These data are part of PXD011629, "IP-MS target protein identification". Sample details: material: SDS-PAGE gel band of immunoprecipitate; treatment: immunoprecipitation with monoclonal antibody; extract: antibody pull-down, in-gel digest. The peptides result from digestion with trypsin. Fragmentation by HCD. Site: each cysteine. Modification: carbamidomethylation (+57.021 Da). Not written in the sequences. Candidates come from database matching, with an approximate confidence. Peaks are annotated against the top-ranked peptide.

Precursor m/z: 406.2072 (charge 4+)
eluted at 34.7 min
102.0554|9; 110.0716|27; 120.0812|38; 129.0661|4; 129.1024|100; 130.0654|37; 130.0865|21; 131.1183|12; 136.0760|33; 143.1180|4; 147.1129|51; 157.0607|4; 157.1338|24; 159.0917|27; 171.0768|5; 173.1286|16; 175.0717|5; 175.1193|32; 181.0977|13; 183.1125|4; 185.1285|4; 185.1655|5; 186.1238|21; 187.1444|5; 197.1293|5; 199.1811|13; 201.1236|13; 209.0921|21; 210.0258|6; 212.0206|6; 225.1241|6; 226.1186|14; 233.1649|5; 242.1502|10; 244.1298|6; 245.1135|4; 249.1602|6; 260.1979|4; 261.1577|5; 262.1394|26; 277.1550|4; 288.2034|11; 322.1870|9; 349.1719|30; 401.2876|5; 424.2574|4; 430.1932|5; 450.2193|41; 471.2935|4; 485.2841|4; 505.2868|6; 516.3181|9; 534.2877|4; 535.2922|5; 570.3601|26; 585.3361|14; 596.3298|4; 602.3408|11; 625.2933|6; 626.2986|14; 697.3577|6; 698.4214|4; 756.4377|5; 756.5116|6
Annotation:
147.1129,y1 +K
262.1394,y2 +D
349.1719,y3 +S
450.2193,y4 +T
186.1238,b2 +GK
430.1932,b4 +ED
129.1024,y1-H2O
130.0865,y1-NH3
244.1298,y2-H2O
245.1135,y2-NH3
102.0554,immonium E
159.0917,immonium W
Best candidate: GKEDLDKWTVTSDK, probability 0.90
Modified residues: none; Elemental formula: C70H112N18O26; Calculated monoisotopic mass: 1620.7995 Da; Precursor error: +0.1 ppm; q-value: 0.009; Species: Homo sapiens; Residues whose order the peaks leave open: G1-K2, E3-D4, L5-V10